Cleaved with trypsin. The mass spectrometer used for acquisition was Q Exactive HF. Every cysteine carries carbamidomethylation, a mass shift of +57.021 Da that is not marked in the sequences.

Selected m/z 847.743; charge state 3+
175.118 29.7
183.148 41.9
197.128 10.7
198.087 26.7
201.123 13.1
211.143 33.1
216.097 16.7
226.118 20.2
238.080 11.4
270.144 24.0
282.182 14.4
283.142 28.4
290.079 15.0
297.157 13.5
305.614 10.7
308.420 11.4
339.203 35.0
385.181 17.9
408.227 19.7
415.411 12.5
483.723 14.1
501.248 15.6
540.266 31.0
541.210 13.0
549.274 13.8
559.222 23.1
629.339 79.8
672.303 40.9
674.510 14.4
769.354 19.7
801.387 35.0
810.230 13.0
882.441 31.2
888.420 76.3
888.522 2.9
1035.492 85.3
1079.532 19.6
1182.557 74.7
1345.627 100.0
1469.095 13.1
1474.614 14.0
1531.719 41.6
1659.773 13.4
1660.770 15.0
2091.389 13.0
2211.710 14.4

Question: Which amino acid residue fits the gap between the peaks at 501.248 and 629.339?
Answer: The step is 128.091; lysine (K) has residue mass 128.095 and matches it.

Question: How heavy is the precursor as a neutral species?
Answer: That works out to 2540.207 Da: (m/z − 1.00728) × 3.

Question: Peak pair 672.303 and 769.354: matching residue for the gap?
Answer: Taking the difference yields 97.051, in agreement with proline (P), residue mass 97.053.

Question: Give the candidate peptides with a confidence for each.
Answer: IPATCEPIQSVYFFSGDKYYR, very strong

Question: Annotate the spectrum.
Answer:
175.118,y1
501.248,y3
629.339,y4
801.387,y6
888.420,y7
1035.492,y8
1182.557,y9
1345.627,y10
1531.719,y12
1659.773,y13
211.143,b2
282.182,b3
672.303,b6
769.354,b7
882.441,b8
1079.532,b10-18
183.148,a2
198.087,int. QS-18
216.097,int. QS
270.144,int. PAT
290.079,int. CE
339.203,int. PIQ
1660.770,y13 13C

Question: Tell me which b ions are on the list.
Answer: b2, b3, b6, b7 and b8.

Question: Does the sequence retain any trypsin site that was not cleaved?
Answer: Count: 1. Location: after K18.